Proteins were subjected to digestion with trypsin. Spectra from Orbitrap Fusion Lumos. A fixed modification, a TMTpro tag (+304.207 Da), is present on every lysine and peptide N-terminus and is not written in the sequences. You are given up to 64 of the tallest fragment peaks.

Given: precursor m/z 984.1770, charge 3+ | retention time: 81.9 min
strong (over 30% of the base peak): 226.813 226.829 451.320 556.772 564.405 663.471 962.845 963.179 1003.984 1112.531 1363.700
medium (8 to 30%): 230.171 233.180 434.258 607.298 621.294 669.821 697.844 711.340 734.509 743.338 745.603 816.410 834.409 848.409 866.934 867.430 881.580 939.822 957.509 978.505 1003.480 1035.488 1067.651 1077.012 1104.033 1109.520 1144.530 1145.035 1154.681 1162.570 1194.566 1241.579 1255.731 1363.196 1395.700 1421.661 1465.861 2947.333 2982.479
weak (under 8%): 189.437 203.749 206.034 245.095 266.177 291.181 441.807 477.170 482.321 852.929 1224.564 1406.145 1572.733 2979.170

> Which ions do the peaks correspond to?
[(434.258, "b1"), (451.320, "y1"), (556.772, "b6^2"), (564.405, "y2"), (621.294, "b7^2"), (663.471, "y3"), (669.821, "b8^2"), (734.509, "y4"), (743.338, "b9^2"), (848.409, "b11^2"), (881.580, "y5"), (962.845, "parent-64^3"), (963.179, "parent-64^3 13C"), (978.505, "parent-17^3"), (1035.488, "b15^2"), (1067.651, "y7"), (1112.531, "b6"), (1144.530, "b17^2"), (1145.035, "b17^2 13C"), (1154.681, "y8"), (1224.564, "b7-17"), (1241.579, "b7"), (1255.731, "y9"), (1465.861, "y11")]

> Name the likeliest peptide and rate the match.
EMFREDEPM[Oxidation]PLTSGEFAVLK - very strong

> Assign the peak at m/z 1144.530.
For m/z 1144.530, the assignment is b17^2: the first 17 residues (EMFREDEPMPLTSGEFA), charge 2+.

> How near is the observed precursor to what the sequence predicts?
By calculation the m/z is 984.1777, which means an error of -0.7 ppm.

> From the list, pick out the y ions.
y1, y2, y3, y4, y5, y7, y8, y9 and y11.

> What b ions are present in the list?
b1, b6, b7, b8, b9, b11, b15 and b17.